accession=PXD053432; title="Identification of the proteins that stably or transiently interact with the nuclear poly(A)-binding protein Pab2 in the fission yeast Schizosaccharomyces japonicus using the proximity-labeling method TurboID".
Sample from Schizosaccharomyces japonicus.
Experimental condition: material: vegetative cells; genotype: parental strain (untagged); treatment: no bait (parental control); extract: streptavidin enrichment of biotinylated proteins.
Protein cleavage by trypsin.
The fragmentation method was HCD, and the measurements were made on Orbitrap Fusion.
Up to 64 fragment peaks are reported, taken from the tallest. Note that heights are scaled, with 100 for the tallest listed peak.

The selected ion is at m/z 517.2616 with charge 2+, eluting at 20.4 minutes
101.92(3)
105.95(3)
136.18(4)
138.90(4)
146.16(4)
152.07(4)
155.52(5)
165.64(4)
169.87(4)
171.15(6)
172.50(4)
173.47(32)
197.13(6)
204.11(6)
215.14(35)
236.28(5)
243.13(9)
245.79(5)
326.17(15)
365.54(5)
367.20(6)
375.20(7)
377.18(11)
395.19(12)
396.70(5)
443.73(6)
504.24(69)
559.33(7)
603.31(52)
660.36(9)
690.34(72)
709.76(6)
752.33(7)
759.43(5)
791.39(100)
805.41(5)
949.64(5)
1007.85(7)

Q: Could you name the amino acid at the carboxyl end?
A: R (arginine).

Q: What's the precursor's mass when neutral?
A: 1032.509 Da, where the mass equals 2 times (m/z − 1.00728).

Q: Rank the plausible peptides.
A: ELTSVEEAR (confidence 0.99)

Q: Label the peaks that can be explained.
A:
215.14,a2
243.13,b2
326.17,b3-18
375.20,y3
504.24,y4
603.31,y5
690.34,y6
791.39,y7

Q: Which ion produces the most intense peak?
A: Assignment for m/z 791.39: y7, i.e. the last 7 residues (TSVEEAR), charge 1+.